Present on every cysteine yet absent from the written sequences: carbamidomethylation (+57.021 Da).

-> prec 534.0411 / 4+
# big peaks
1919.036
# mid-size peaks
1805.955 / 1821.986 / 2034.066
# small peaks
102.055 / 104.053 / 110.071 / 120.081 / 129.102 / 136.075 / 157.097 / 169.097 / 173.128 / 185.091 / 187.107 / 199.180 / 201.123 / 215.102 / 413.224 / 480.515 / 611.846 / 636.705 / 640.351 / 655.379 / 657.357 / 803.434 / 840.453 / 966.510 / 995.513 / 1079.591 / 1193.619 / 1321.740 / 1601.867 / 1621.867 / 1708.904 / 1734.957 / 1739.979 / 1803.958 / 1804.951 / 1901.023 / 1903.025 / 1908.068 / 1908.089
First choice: VDPSLTVRADITGRYSNRL [0.90]
Formula: C91H153N29O30
Precursor error: +0.7 ppm
Matched intensity: 72%
Cleavages seen: 7 of 18
Observed mass: 2132.135 Da
Annotation:
136.08,immonium Y
157.10,int. PS-CO
173.13,int. SL-CO
185.09,int. PS
187.11,a2
201.12,int. SL
215.10,b2
480.52,y17++++
640.35,y17+++
966.51,y8
1079.59,y9
1621.87,y14
1734.96,y15
1804.95,y16-NH3
1821.99,y16
1901.02,y17-H2O
1919.04,y17
2034.07,y18

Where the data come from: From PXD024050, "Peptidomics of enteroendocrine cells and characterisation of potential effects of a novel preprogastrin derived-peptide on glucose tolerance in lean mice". Sample from Mus musculus. Proteolytic digestion was not part of the sample preparation. Instrument = Q Exactive.